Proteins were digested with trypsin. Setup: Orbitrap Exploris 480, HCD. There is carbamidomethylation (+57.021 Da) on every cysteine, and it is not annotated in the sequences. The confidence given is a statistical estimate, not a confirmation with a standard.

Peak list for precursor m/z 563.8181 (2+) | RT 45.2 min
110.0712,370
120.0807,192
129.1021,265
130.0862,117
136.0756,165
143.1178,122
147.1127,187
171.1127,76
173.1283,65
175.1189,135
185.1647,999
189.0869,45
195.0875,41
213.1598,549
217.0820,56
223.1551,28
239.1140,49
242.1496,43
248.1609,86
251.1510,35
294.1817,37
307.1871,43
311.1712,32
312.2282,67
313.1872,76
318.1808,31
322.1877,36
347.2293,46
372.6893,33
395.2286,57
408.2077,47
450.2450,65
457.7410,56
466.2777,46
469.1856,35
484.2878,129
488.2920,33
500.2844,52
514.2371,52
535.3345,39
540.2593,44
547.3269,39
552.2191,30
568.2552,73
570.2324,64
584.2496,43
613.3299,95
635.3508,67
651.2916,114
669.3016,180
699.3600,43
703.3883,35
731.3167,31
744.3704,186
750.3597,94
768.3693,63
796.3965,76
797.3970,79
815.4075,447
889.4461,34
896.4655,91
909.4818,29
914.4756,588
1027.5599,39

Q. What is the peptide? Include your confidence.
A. VIVAMEHTVK, 99%

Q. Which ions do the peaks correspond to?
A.
a2	185.1647
y8	914.4756
b2	213.1598
y7	815.4075
Imm-H	110.0712
y1-H2O	129.1021
y1	147.1127
y6	744.3704
y4	484.2878
int(VA-CO)	143.1178
y1-NH3	130.0862
y5	613.3299
y8-H2O	896.4655
y7-H2O	797.3970
int(VA)	171.1127
b3	312.2282
y8++	457.7410
int(HT)	239.1140
y7++	408.2077
y3	347.2293
y4-H2O	466.2777
y9	1027.5599
int(AMEH)	469.1856
y6++	372.6893

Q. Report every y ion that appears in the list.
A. y1, y3, y4, y5, y6, y7, y8 and y9.